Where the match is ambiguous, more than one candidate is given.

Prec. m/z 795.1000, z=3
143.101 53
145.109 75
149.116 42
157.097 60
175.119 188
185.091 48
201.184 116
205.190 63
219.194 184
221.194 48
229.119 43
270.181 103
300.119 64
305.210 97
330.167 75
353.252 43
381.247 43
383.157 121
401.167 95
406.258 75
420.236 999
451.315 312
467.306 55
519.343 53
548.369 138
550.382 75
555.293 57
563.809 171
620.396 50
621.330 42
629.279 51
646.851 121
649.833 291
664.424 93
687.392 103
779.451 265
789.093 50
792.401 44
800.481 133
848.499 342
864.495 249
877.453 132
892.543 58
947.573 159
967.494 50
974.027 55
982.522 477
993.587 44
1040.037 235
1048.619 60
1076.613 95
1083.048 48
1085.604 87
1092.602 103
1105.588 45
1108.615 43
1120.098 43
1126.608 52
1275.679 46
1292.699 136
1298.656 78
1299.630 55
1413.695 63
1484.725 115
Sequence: [iTRAQ8plex]-DPLGLVADGDQEK[iTRAQ8plex]FDR
Reliability: confident
PTMs: an iTRAQ 8-plex tag on the N-terminus and an iTRAQ 8-plex tag on K13
Molecular formula: C90[13C]14H167N27[15N]2O34
Bonds covered: 11 of 15
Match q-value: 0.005
Precursor neutral mass: 2382.278 Da
Cleavage: one end was not made by the enzyme
Residues the ladder does not order: P2-L3, Q11-K13, F14-D15
Matched peaks: 175.12 [y1]; 270.18 [GLV internal]; 305.21 [cleaved tag]; 381.25 [PLGL internal]; 420.24 [b1]; 555.29 [y6-NH3²⁺]; 563.81 [y6²⁺]; 621.33 [y7²⁺]; 649.83 [y8²⁺]; 687.39 [b4]; 789.09 [precursor-H2O³⁺]; 792.40 [y11²⁺]; 800.48 [b5]; 877.45 [y13²⁺]; 974.03 [b13²⁺]; 982.52 [y15²⁺]; 1085.60 [b8]; 1108.62 [y6-H2O]; 1126.61 [y6]; 1298.66 [y8]; 1413.70 [y9]; 1484.73 [y10]

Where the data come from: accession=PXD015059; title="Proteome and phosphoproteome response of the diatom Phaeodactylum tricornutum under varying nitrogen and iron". In terms of species, the sample is from Phaeodactylum tricornutum. Cleavage enzyme: trypsin. The instrument was LTQ Orbitrap Velos.